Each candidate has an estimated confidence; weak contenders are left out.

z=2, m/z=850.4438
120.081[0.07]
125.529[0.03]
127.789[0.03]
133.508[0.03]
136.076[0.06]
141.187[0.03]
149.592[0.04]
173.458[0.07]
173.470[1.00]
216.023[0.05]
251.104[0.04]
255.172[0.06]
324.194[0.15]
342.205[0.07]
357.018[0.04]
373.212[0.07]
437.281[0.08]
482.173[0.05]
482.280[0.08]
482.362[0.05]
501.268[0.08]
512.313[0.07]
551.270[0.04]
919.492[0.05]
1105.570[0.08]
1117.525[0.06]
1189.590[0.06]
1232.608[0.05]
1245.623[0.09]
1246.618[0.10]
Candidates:
1. (+27.99)-LLSLGAQANFFHPEK (confidence 40%)
Matched peaks:
ion	m/z
y3	373.212
y11	1245.623
b2	255.172
b3	342.205
b5	512.313
b3-18	324.194
b4-18	437.281
immonium F	120.081
y11+i	1246.618

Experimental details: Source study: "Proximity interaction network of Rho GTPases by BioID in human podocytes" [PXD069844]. Sample origin: Homo sapiens. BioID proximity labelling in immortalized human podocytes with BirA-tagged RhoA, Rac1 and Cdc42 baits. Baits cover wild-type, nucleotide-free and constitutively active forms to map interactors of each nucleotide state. The sample: material: immortalized podocytes, streptavidin pulldown; treatment: BioID bait Rac1; genotype: nucleotide-free mutant. The digestion used trypsin. Spectrometer: Orbitrap Fusion.